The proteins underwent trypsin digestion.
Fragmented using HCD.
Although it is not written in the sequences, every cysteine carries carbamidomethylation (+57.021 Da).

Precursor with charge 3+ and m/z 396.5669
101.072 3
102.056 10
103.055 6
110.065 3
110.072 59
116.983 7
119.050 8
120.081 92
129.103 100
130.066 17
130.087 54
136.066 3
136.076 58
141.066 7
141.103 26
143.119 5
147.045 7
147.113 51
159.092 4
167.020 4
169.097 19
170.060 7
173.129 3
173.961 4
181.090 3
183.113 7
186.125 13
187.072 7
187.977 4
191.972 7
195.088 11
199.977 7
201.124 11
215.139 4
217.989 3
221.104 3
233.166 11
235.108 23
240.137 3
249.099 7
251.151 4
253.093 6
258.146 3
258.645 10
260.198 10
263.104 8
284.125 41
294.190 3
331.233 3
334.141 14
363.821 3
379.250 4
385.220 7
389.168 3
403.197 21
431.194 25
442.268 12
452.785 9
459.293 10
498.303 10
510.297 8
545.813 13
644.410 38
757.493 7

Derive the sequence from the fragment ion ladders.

The 3+ precursor at m/z 396.5669 corresponds to a neutral mass of 1186.679 Da.

y series, read from the C-terminus, beginning at water plus a proton (19.018):
y1 147.113: +128.095 = K
y2 260.198: +113.085 = L/I
y3 331.233: +71.035 = A
y4 459.293: +128.060 = Q
y6 644.410: +185.117 = possibly G + K (order not shown)
y7 757.493: +113.083 = L/I
Step from the last y ion to MH+: 430.19 = a gap (residues unknown)

Starting from a proton (1.007), the b series reads from the N-terminus:
b2 169.097: +168.090 = possibly A + P (order not shown)
b3 284.125: +115.028 = D
b4 431.194: +147.069 = F

Combined: [gap 168.090]DFL[gap 185.117]QALK. These steps give only the mass of each gap. L = Leu or Ile.

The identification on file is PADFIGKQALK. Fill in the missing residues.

- PA: calculated 168.090, observed 168.090
- GK: calculated 185.116, observed 185.117
Calculated mass 1186.671 Da; observed 1186.679 Da.

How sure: 99%
Annotation:
| m/z | ion |
|---|---|
| 101.072 | immonium Q |
| 120.081 | immonium F |
| 129.103 | y1-18 |
| 130.087 | y1-17 |
| 141.103 | a2 |
| 147.113 | y1 |
| 169.097 | b2 |
| 186.125 | internal-GK |
| 187.072 | internal-AD |
| 235.108 | internal-DF-28 |
| 260.198 | y2 |
| 263.104 | internal-DF |
| 284.125 | b3 |
| 331.233 | y3 |
| 334.141 | internal-ADF |
| 379.250 | y7^2 |
| 385.220 | internal-GKQA |
| 403.197 | a4 |
| 431.194 | b4 |
| 442.268 | y4-17 |
| 452.785 | y8^2 |
| 459.293 | y4 |
| 510.297 | y9^2 |
| 545.813 | y10^2 |
| 644.410 | y6 |
| 757.493 | y7 |